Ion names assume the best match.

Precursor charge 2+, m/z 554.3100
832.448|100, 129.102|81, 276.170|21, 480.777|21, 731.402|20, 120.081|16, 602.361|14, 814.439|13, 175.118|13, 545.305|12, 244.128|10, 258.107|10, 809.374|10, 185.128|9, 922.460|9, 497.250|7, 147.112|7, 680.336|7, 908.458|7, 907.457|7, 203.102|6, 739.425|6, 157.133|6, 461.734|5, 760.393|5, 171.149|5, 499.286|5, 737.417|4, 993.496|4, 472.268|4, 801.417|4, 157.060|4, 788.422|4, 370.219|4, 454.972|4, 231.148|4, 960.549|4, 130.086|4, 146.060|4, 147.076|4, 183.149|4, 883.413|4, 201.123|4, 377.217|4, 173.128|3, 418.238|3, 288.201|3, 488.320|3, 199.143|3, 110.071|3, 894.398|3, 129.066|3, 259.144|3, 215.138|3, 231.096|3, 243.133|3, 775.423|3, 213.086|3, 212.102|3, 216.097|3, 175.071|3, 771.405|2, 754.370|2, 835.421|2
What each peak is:
175.12: y1 +R
288.20: y2 +L
488.32: y4 +SI
602.36: y5 +N
731.40: y6 +E
832.45: y7 +T
960.55: y8 +K
480.78: y8++
276.17: b2 +FK
377.22: b3 +T
814.44: y7-H2O
259.14: b2-NH3
545.31: p-H2O++
173.13: int(SI-CO)
201.12: int(SI)
203.10: int(TE-CO)
213.09: int(TE-H2O)
231.10: int(TE)
120.08: imm F
Best hit: FKTENSILR - 0.99
Modifications: none; Calculated monoisotopic mass: 1106.6084 Da; Intensity explained: 48%; Neutral mass: 1106.605 Da; Residues whose order the peaks leave open: S6-I7

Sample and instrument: Biological source: Homo sapiens. Fragmentation mode: HCD.